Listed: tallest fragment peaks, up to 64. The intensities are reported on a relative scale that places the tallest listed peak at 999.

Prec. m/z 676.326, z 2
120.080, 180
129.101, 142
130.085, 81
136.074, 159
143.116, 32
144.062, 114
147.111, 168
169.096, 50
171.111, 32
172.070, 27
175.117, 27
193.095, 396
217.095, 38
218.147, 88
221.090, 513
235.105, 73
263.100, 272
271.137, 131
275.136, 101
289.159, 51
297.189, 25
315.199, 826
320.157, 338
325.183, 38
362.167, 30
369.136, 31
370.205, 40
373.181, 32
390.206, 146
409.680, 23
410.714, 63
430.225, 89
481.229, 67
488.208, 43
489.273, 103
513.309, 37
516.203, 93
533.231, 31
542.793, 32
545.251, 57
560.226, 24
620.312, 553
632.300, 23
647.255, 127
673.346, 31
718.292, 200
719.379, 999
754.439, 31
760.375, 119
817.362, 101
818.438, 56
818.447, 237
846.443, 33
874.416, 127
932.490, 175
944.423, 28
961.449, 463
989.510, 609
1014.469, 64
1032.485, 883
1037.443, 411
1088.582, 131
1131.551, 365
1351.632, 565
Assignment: GYVASNSKDDPAK
Conf.: 99%
Mods: none | Elemental formula: C57H90N16O22 | Share of listed intensity explained: 55% | Bonds covered: 11 of 12 | Observed mass: 1350.637 Da | Stretches of unproven order: G1-Y2
What each peak is:
120.080, 180 ?
129.101, 142 y1-H2O
130.085, 81 y1-NH3
136.074, 159 Y immonium
143.116, 32 internal-VA-CO
144.062, 114 ?
147.111, 168 y1
169.096, 50 internal-PA
171.111, 32 internal-VA
172.070, 27 ?
175.117, 27 ?
193.095, 396 a2
217.095, 38 ?
218.147, 88 y2
221.090, 513 b2
235.105, 73 ?
263.100, 272 ?
271.137, 131 ?
275.136, 101 ?
289.159, 51 ?
297.189, 25 y3-H2O
315.199, 826 y3
320.157, 338 b3
325.183, 38 ?
362.167, 30 ?
369.136, 31 ?
370.205, 40 ?
373.181, 32 b4-H2O
390.206, 146 ?
409.680, 23 ?
410.714, 63 ?
430.225, 89 y4
481.229, 67 y9 2+
488.208, 43 ?
489.273, 103 ?
513.309, 37 ?
516.203, 93 ?
533.231, 31 ?
542.793, 32 ?
545.251, 57 y5
560.226, 24 ?
620.312, 553 ?
632.300, 23 ?
647.255, 127 ?
673.346, 31 y6
718.292, 200 ?
719.379, 999 ?
754.439, 31 ?
760.375, 119 y7
817.362, 101 ?
818.438, 56 ?
818.447, 237 ?
846.443, 33 ?
874.416, 127 y8
932.490, 175 ?
944.423, 28 y9-NH3
961.449, 463 y9
989.510, 609 ?
1014.469, 64 y10-H2O
1032.485, 883 y10
1037.443, 411 b10
1088.582, 131 ?
1131.551, 365 y11
1351.632, 565 precursor

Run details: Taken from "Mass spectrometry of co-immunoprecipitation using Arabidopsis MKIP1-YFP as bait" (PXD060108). Taxon: Arabidopsis thaliana. Recorded for this sample: strain: Col-0; extract: anti-YFP co-immunoprecipitate. The digest was prepared with trypsin. Mass spectrometer: Q Exactive. Note that fragments of known charge are reported as if singly charged.